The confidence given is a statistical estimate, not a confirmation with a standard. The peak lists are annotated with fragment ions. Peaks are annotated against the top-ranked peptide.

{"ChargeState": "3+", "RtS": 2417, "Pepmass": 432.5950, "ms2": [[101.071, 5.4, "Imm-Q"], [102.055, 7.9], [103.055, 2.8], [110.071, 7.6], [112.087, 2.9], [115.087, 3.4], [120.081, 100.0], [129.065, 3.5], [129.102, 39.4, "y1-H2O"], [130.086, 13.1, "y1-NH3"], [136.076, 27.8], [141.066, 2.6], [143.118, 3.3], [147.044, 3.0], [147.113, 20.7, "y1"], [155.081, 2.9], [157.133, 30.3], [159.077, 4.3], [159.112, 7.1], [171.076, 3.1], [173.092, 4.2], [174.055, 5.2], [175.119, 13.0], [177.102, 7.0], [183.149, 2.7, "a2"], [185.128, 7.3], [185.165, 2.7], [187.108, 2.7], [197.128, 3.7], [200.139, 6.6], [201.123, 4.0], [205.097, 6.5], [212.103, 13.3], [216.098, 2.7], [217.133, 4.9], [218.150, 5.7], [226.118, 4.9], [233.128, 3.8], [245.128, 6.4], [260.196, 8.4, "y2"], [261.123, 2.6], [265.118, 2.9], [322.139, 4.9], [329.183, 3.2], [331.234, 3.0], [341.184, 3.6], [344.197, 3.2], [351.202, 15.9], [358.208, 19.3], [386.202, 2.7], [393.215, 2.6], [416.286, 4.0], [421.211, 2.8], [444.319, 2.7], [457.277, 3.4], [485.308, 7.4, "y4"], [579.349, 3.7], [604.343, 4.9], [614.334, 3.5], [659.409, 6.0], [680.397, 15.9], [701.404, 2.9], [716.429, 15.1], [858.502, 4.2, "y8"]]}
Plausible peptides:
1. LPNISASKPQLK	90%
Modified residues: none; Elemental formula: C58H102N16O17; Calculated monoisotopic mass: 1294.7609 Da; Precursor mass error: +1.8 ppm; Intensity explained: 19%; Bonds covered: 4 of 11; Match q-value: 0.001; Neutral mass: 1294.763 Da

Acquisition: Enzyme used for proteolysis: trypsin. The mass spectrometer was Q Exactive.